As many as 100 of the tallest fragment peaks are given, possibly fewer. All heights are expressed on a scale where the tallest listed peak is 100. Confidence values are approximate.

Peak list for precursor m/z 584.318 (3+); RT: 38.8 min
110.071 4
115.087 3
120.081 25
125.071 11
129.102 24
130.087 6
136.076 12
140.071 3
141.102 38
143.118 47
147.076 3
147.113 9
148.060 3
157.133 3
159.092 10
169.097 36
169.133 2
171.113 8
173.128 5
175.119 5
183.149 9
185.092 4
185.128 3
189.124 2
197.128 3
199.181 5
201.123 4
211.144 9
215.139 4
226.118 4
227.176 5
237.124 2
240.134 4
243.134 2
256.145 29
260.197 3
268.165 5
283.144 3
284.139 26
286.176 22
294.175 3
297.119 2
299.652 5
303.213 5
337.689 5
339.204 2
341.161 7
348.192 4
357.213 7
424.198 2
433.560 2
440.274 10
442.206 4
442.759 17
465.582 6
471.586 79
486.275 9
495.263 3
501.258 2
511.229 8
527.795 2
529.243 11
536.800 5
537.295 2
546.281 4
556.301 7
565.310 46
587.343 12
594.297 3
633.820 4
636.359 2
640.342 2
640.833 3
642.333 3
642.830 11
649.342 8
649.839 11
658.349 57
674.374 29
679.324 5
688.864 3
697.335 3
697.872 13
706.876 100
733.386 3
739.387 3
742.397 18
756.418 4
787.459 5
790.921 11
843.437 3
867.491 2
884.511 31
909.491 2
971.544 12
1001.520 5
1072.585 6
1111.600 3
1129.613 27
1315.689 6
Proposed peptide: GIPAPWGTSPLSFHRK
Certainty: very strong
Modifications: none; Calculated monoisotopic mass: 1749.9315 Da; Backbone bonds with an ion: 14 of 15; Observed mass: 1749.932 Da
Annotated peaks: 147.113 -> y1+ | 303.213 -> y2+ | 440.274 -> y3+ | 587.343 -> y4+ | 294.175 -> y4++ | 674.374 -> y5+ | 337.689 -> y5++ | 787.459 -> y6+ | 884.511 -> y7+ | 442.759 -> y7++ | 971.544 -> y8+ | 486.275 -> y8++ | 1072.585 -> y9+ | 536.800 -> y9++ | 1129.613 -> y10+ | 565.310 -> y10++ | 1315.689 -> y11+ | 658.349 -> y11++ | 706.876 -> y12++ | 742.397 -> y13++ | 495.263 -> y13+++ | 790.921 -> y14++ | 171.113 -> b2+ | 268.165 -> b3+ | 339.204 -> b4+ | 129.102 -> y1-H2O+ | 130.087 -> y1-NH3+ | 867.491 -> y7-NH3+ | 527.795 -> y9-H2O++ | 1111.600 -> y10-H2O+ | 556.301 -> y10-H2O++ | 649.342 -> y11-H2O++ | 649.839 -> y11-NH3++ | 697.872 -> y12-H2O++ | 733.386 -> y13-H2O++ | 143.118 -> a2+ | 141.102 -> int(PA-CO) | 169.097 -> int(PA) | 173.128 -> int(LS-CO) | 183.149 -> int(IP-CO) | 185.092 -> int(SP) | 201.123 -> int(LS) | 211.144 -> int(IP) | 256.145 -> int(PW-CO) | 284.139 -> int(PW) | 341.161 -> int(PWG) | 348.192 -> int(LSF) | 442.206 -> int(PWGT) | 529.243 -> int(PWGTS) | 110.071 -> Imm-H | 120.081 -> Imm-F | 159.092 -> Imm-W

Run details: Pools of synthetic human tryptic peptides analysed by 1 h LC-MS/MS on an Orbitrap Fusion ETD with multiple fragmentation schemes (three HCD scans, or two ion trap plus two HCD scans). Conditions of this sample: run type: standard. Peptides were fragmented with HCD. Sample: chemically synthesised peptides.